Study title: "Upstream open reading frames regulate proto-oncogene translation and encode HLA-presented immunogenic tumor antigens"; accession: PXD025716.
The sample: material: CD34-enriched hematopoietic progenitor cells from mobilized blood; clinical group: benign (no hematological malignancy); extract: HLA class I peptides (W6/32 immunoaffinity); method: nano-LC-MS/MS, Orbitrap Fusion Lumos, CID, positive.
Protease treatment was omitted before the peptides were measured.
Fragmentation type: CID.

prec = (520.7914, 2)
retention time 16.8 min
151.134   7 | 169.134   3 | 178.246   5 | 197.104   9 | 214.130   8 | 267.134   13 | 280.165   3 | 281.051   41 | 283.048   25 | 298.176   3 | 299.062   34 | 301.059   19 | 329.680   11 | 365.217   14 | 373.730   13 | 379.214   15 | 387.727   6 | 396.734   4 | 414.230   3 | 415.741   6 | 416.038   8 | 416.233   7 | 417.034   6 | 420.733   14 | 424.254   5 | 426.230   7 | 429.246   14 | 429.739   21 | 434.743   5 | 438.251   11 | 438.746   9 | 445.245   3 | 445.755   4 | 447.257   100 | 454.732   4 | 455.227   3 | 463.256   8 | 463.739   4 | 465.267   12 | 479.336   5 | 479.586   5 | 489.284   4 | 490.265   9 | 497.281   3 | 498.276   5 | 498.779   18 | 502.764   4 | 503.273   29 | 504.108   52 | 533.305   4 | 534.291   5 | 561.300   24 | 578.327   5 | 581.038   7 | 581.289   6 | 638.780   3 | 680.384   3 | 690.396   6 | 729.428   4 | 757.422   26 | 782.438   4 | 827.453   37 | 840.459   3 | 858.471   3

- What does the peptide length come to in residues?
  Residues: 9.

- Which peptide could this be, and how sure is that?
  GRHRAPVTF (prob. 99%)

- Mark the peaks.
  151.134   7 n/a | 169.134   3 n/a | 178.246   5 n/a | 197.104   9 b2-NH3 | 214.130   8 b2 | 267.134   13 y2 | 280.165   3 internal PVT-H2O | 281.051   41 n/a | 283.048   25 n/a | 298.176   3 internal PVT | 299.062   34 n/a | 301.059   19 n/a | 329.680   11 b6-NH3^2+ | 365.217   14 n/a | 373.730   13 n/a | 379.214   15 b7-NH3^2+ | 387.727   6 b7^2+ | 396.734   4 n/a | 414.230   3 y7^2+ | 415.741   6 n/a | 416.038   8 n/a | 416.233   7 n/a | 417.034   6 n/a | 420.733   14 n/a | 424.254   5 n/a | 426.230   7 n/a | 429.246   14 b8-H2O^2+ | 429.739   21 b8-NH3^2+ | 434.743   5 n/a | 438.251   11 b8^2+ | 438.746   9 n/a | 445.245   3 y4-H2O | 445.755   4 n/a | 447.257   100 n/a | 454.732   4 n/a | 455.227   3 n/a | 463.256   8 y4 | 463.739   4 n/a | 465.267   12 n/a | 479.336   5 n/a | 479.586   5 n/a | 489.284   4 b4-H2O | 490.265   9 b4-NH3 | 497.281   3 n/a | 498.276   5 n/a | 498.779   18 n/a | 502.764   4 n/a | 503.273   29 n/a | 504.108   52 n/a | 533.305   4 n/a | 534.291   5 y5 | 561.300   24 b5-NH3 | 578.327   5 b5 | 581.038   7 n/a | 581.289   6 n/a | 638.780   3 n/a | 680.384   3 n/a | 690.396   6 y6 | 729.428   4 n/a | 757.422   26 b7-NH3 | 782.438   4 n/a | 827.453   37 y7 | 840.459   3 n/a | 858.471   3 b8-NH3

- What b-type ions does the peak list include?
  b2, b5, b7 and b8.

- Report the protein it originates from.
  E3 ubiquitin-protein ligase RLIM (RLIM, Q9NVW2), residues 512 to 520.

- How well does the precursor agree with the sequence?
  Since the calculated m/z is 520.7910, the error works out to +0.7 ppm.